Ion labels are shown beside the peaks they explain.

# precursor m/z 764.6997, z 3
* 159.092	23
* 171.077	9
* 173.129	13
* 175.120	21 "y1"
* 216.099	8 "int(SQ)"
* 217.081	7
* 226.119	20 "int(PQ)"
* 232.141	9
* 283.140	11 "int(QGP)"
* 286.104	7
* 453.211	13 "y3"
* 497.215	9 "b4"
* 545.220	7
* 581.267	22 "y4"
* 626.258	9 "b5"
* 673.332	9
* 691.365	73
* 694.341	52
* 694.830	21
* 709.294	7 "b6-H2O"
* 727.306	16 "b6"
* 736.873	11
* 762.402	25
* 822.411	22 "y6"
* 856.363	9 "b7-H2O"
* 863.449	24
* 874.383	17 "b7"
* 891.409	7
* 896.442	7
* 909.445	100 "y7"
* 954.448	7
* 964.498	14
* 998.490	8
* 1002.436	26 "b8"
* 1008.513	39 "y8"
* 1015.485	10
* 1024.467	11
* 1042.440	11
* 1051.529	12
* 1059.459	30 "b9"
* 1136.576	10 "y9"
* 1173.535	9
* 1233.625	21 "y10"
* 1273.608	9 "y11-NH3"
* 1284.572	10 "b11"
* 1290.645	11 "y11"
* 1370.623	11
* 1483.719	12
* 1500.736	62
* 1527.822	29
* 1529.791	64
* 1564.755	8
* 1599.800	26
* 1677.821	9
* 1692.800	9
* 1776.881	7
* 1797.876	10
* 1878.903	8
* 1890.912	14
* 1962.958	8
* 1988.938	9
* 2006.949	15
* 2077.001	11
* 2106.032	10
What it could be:
1. PFHDETFQGPQVSQLQYDR (90%)
PTMs: none; Precursor error: +7.2 ppm; Matched intensity: 38%; Cleavages seen: 13 of 18; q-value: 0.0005; From protein: Aldehyde dehydrogenase (SMACR_08869, A0A8S8ZEQ2); Protein positions: 332-350; Protein's organism: Sordaria macrospora; Measured neutral mass: 2291.077 Da

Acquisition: Species of origin: Sordaria macrospora. Experimental condition: material: mycelium; medium: Sordaria Westergaard's medium with 50 nM biotin and 40 mg/L arginine; time: 4 days growth; treatment: biotin boost 10 µM, 30 min; extract: biotin affinity purification (Strep-Tactin). Proteins were subjected to digestion with trypsin. These spectra were measured on Q Exactive HF. Charge deconvolution was applied to those fragments whose charge was readable.